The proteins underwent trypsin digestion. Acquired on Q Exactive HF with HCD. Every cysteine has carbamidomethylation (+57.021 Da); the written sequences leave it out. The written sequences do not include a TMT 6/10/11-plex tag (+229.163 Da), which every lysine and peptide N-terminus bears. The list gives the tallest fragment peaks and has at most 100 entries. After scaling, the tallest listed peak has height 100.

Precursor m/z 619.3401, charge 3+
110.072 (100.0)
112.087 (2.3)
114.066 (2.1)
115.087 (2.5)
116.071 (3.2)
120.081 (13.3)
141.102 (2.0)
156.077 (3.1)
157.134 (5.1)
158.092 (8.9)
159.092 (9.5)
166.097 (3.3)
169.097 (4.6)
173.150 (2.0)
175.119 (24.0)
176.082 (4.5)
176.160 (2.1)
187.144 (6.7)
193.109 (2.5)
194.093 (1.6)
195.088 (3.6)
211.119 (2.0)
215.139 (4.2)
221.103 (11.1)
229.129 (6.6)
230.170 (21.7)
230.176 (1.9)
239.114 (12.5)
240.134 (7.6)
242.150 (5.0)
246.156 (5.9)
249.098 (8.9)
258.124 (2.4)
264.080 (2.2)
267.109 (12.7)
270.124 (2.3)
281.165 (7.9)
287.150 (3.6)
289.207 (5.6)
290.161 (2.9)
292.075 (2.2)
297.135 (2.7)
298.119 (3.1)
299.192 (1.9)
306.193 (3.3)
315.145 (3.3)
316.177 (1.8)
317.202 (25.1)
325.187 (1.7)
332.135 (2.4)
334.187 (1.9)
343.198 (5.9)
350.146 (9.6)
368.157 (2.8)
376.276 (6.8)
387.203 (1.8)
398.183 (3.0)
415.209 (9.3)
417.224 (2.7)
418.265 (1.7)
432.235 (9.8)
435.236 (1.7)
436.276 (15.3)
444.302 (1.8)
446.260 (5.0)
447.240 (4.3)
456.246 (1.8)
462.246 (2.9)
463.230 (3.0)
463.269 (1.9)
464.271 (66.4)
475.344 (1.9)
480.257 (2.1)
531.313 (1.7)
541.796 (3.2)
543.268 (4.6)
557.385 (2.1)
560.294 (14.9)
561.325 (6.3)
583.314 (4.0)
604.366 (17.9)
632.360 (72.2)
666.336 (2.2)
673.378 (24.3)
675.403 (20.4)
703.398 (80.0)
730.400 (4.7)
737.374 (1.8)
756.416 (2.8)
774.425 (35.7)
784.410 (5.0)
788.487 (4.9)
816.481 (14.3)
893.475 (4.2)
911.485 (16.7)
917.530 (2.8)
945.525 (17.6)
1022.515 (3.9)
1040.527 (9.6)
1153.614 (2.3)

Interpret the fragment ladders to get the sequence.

The precursor ion at m/z 619.3401 carries charge 3+, so its neutral mass is 1854.998 Da.

y ladder, starting at 19.018 for water plus a proton, read from the C-terminus:
y1 175.119: +156.101 = R
y2 246.156: +71.037 = A
y3 432.235: +186.079 = W
y4 560.294: +128.059 = Q
y5 673.378: +113.084 = L/I
y6 774.425: +101.047 = T
y7 911.485: +137.060 = H
y8 1040.527: +129.042 = E
y9 1153.614: +113.087 = L/I
Step from the last y ion to MH+: 702.39 = residues not identified by this step

b-ion ladder, read starting at the N-terminus, from a single proton (1.007):
b1 317.202: +316.195 = S with the terminal +229.16
b2 464.271: +147.069 = F
b3 561.325: +97.054 = P
b4 632.360: +71.035 = A
b5 703.398: +71.038 = A
b6 816.481: +113.083 = L/I
b7 945.525: +129.044 = E

The match is the peptide SFPAAIEHTIQWAR. Its calculated mass is 1854.994 Da. Caveat: nothing in these steps tells L from I.

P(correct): 99%
Fragment annotation: 175.119 = y1, 246.156 = y2, 432.235 = y3, 560.294 = y4, 673.378 = y5, 774.425 = y6, 911.485 = y7, 456.246 = y7^2, 1040.527 = y8, 1153.614 = y9, 317.202 = b1, 464.271 = b2, 561.325 = b3, 632.360 = b4, 703.398 = b5, 816.481 = b6, 945.525 = b7, 541.796 = b8^2, 158.092 = y1-17, 229.129 = y2-17, 415.209 = y3-17, 543.268 = y4-17, 756.416 = y6-18, 893.475 = y7-18, 447.240 = y7-18^2, 1022.515 = y8-18, 446.260 = b2-18, 583.314 = b9-18^2, 289.207 = a1, 436.276 = a2, 604.366 = a4, 675.403 = a5, 788.487 = a6, 917.530 = a7, 141.102 = internal PA-28, 169.097 = internal PA, 187.144 = internal TI-28, 211.119 = internal HT-28, 215.139 = internal TI, 221.103 = internal HT-18, 239.114 = internal HT, 240.134 = internal PAA, 242.150 = internal IQ, 249.098 = internal EH-18, 258.124 = internal WA, 267.109 = internal EH, 287.150 = internal QW-28, 315.145 = internal QW, 325.187 = internal TIQ-18, 343.198 = internal TIQ, 350.146 = internal EHT-18, 368.157 = internal EHT, 387.203 = internal FPAA, 480.257 = internal HTIQ, 110.072 = imm H, 112.087 = imm R-17, 120.081 = imm F, 159.092 = imm W, 230.170 = cleaved tag